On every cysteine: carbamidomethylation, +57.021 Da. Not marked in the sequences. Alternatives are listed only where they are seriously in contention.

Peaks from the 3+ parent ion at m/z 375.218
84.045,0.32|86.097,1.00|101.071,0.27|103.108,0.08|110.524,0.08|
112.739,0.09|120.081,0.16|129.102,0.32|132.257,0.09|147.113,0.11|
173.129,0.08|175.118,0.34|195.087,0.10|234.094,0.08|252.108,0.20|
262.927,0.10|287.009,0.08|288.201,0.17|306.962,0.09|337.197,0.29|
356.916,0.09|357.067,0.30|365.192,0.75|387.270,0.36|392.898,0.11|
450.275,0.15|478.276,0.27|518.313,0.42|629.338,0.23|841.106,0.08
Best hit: HGGILQMVLR, 0.99
PTMs: none
Calculated mass: 1122.6332 Da
Matched intensity: 69%
From protein: Aconitate hydratase (BATR1942_07030, A0ABM5LX00)
Position in protein: 893-902
Organism: Bacillus atrophaeus
Interpreted peaks: 175.118 -> y1; 288.201 -> y2; 387.270 -> y3; 518.313 -> y4; 195.087 -> b2; 252.108 -> b3; 365.192 -> b4; 478.276 -> b5; 629.338 -> y5-NH3; 337.197 -> a4; 84.045 -> Imm-Q-NH3; 86.097 -> Imm-L/I; 101.071 -> Imm-Q

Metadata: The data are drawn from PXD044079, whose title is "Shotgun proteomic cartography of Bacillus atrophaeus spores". The sample material stems from Bacillus atrophaeus ATCC 9372. The sample: strain: ATCC 9372; material: spores; extract: SDS-PAGE single band, trypsin digest. Enzyme: trypsin. Acquired on Q Exactive HF.